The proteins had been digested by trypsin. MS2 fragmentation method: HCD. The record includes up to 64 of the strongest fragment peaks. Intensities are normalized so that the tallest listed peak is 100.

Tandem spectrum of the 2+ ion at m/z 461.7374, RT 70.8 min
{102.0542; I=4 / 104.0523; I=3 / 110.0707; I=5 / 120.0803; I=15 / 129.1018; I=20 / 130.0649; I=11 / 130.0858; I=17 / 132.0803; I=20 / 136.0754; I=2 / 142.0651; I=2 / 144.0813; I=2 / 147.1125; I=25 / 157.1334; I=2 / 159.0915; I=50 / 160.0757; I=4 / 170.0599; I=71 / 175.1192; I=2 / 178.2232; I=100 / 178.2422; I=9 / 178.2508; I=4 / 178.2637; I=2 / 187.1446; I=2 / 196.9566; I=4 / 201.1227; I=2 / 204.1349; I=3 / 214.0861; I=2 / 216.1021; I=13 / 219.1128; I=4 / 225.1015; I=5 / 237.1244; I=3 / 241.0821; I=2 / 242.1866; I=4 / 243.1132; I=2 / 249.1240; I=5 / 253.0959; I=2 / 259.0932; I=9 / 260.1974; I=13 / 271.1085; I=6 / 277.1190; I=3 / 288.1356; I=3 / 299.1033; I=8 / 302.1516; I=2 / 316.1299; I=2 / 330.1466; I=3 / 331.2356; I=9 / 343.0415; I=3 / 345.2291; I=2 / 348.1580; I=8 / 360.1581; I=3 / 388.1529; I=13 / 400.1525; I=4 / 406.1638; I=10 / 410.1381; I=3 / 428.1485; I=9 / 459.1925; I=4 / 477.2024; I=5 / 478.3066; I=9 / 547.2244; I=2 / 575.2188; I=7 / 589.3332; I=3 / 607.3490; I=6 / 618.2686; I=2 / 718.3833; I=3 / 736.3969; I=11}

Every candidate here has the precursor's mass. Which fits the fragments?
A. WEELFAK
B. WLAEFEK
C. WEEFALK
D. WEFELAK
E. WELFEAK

Selected: C, WEEFALK. b and y ions that find a matching peak: 5 for A, 2 for B, 7 for C, 5 for D and 4 for E.

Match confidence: very high, 99%
Peak identities: 147.1125 y1 +K; 260.1974 y2 +L; 331.2356 y3 +A; 478.3066 y4 +F; 607.3490 y5 +E; 736.3969 y6 +E; 316.1299 b2 +WE; 129.1018 y1-H2O; 130.0858 y1-NH3; 242.1866 y2-H2O; 589.3332 y5-H2O; 718.3833 y6-H2O; 288.1356 a2; 330.1466 internal-EFA-H2O; 348.1580 internal-EFA; 388.1529 internal-EEF-H2O; 406.1638 internal-EEF; 477.2024 internal-EEFA; 102.0542 Imm-E; 120.0803 Imm-F; 159.0915 Imm-W